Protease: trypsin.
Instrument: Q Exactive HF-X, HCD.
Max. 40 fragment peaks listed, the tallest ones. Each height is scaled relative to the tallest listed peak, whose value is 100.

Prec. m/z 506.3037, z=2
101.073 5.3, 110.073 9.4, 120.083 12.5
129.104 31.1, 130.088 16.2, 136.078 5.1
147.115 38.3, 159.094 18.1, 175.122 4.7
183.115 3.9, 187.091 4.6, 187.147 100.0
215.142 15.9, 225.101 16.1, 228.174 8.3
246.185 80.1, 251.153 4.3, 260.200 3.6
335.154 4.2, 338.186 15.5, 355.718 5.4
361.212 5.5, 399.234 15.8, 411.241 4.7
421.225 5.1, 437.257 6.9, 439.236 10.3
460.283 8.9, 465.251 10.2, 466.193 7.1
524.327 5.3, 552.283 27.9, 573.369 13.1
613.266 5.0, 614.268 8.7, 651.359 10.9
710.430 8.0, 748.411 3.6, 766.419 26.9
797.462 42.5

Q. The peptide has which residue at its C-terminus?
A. The residue is lysine (K).

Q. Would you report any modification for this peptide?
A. No, there is none to report.

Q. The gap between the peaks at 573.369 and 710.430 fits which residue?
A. Between the peaks lies a gap of 137.061, matching histidine (H), for which the residue mass is 137.059.

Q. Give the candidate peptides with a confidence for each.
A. TISHLVDVK (0.99)

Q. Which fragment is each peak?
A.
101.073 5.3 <?>, 110.073 9.4 <imm H>, 120.083 12.5 <?>
129.104 31.1 <y1-H2O>, 130.088 16.2 <y1-NH3>, 136.078 5.1 <?>
147.115 38.3 <y1>, 159.094 18.1 <?>, 175.122 4.7 <?>
183.115 3.9 <?>, 187.091 4.6 <?>, 187.147 100.0 <a2>
215.142 15.9 <b2>, 225.101 16.1 <SH internal>, 228.174 8.3 <y2-H2O>
246.185 80.1 <y2>, 251.153 4.3 <HL internal>, 260.200 3.6 <?>
335.154 4.2 <?>, 338.186 15.5 <ISH internal>, 355.718 5.4 <y6++>
361.212 5.5 <y3>, 399.234 15.8 <y7++>, 411.241 4.7 <a4>
421.225 5.1 <b4-H2O>, 437.257 6.9 <SHLV internal>, 439.236 10.3 <b4>
460.283 8.9 <y4>, 465.251 10.2 <HLVD internal>, 466.193 7.1 <?>
524.327 5.3 <?>, 552.283 27.9 <?>, 573.369 13.1 <y5>
613.266 5.0 <?>, 614.268 8.7 <?>, 651.359 10.9 <?>
710.430 8.0 <y6>, 748.411 3.6 <b7-H2O>, 766.419 26.9 <b7>
797.462 42.5 <y7>